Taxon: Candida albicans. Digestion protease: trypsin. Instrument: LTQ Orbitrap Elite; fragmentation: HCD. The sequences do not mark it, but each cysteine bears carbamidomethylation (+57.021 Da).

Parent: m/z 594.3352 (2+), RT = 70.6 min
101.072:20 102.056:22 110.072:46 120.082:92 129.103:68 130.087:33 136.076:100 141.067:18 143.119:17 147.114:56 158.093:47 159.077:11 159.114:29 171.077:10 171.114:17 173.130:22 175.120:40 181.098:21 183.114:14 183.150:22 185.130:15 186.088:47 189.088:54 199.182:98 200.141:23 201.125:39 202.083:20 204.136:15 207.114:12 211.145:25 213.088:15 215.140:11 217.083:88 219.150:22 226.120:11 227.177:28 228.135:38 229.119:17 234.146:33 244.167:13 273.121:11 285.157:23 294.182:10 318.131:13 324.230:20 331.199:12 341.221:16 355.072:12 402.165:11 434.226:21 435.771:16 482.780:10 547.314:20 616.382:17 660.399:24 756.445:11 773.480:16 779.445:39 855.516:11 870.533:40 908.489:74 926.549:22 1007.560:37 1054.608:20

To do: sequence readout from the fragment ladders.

The neutral mass calculated from the precursor m/z 594.3352 and charge 2+ is 1186.656 Da.

Stepping through the y ions from the C-terminus, beginning from water plus a proton (19.018):
y1 147.114: +128.096 = K
y2 234.146: +87.032 = S
y4 434.226: +200.080 = tentatively A + E, order unknown
y5 547.314: +113.088 = L/I
y6 660.399: +113.085 = L/I
y7 773.480: +113.081 = L/I
y8 870.533: +97.053 = P
Delta mass, final y ion to intact peptide (MH+): 317.13 = tentatively M + W, order unknown

b ions: N-terminus first, starting mass one proton (1.007):
b2 217.083: +216.076 = tentatively D + T, or E + S, order unknown
b3 318.131: +101.048 = T

That gives <216.076>TPLLL<200.080>SK; these steps do not settle the rest. L = Leu or Ile.

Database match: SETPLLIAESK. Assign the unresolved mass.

216.076: SE, 216.075 by calculation
200.080: AE, 200.080 by calculation
The whole peptide comes to 1186.645 Da, against 1186.656 measured.

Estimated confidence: high, 99%
Annotation:
102.056: imm. E
129.103: y1-18
130.087: y1-17
147.114: y1
189.088: a2
217.083: b2
234.146: y2
318.131: b3
324.230: internal PLL
434.226: y4
435.771: y8^2
547.314: y5
660.399: y6
773.480: y7
870.533: y8
Probable second peptide in the scan: LINSAEVQAVVRPAGEK, charge 3, m/z 594.34; its peaks: b2 227.177, b3 341.221, y7 756.445, y9 926.549, y10 1054.608